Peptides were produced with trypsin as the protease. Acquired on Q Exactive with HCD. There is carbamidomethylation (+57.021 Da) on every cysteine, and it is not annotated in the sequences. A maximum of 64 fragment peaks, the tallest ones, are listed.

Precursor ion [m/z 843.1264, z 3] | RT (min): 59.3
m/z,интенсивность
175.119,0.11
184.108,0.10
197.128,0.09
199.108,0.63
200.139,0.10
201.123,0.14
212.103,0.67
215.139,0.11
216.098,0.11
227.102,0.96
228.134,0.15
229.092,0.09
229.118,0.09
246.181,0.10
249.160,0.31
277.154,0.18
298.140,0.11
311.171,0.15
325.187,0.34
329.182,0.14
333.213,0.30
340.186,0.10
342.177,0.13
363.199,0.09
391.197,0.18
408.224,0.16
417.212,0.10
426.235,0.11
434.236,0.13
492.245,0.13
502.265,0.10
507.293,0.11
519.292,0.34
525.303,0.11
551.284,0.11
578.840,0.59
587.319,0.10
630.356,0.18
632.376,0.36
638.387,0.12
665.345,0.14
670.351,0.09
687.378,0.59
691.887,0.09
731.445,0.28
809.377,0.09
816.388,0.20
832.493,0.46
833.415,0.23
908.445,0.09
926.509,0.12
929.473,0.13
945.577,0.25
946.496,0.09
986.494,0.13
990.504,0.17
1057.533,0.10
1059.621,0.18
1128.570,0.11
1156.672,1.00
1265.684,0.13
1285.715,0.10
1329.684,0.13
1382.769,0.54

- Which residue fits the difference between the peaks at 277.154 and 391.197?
  The gap comes to 114.043. The residue that fits is asparagine (N), residue mass 114.043.

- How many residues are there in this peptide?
  Number of residues: 23.

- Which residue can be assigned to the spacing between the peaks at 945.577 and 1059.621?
  gap=114.044; residue=asparagine (N); residue mass=114.043

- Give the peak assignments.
  internal PN-CO = 184.108, internal TL-H2O = 197.128, internal PE-CO = 199.108, internal TV = 201.123, internal PN = 212.103, internal TL = 215.139, internal NT = 216.098, internal PE = 227.102, internal LN = 228.134, internal NN = 229.092, y2 = 246.181, a2 = 249.160, b2 = 277.154, internal APE = 298.140, internal PNL = 325.187, y3 = 333.213, internal LNN = 342.177, a3 = 363.199, b3 = 391.197, internal PNLT = 426.235, b4 = 492.245, y4-NH3 = 502.265, y4 = 519.292, internal PNLTV = 525.303, internal PEPNL = 551.284, y10++ = 578.840, b5-H2O = 587.319, y5 = 632.376, internal PNLTVL = 638.387, y12++ = 691.887, y6 = 731.445, b7-NH3 = 816.388, y7 = 832.493, b7 = 833.415, b8-NH3 = 929.473, y8 = 945.577, b8 = 946.496, b9-NH3 = 986.494, b10-NH3 = 1057.533, y9 = 1059.621, b11-NH3 = 1128.570, y10 = 1156.672, y11 = 1285.715, y12 = 1382.769

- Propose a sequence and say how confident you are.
  * YLNTLNNIGAAPEPNLTVLWSVK (prob. 99%)
Probable second peptide in the scan: AKELGVTPMATWVAGALGGVEPEIM[Oxidation]GVGPVASTR, charge 4, m/z 842.70; its peaks: y1 = 175.119, b2 = 200.139, b3 = 329.182, y4 = 434.236, y6 = 630.356, y7 = 687.378, y10 = 990.504, y13 = 1329.684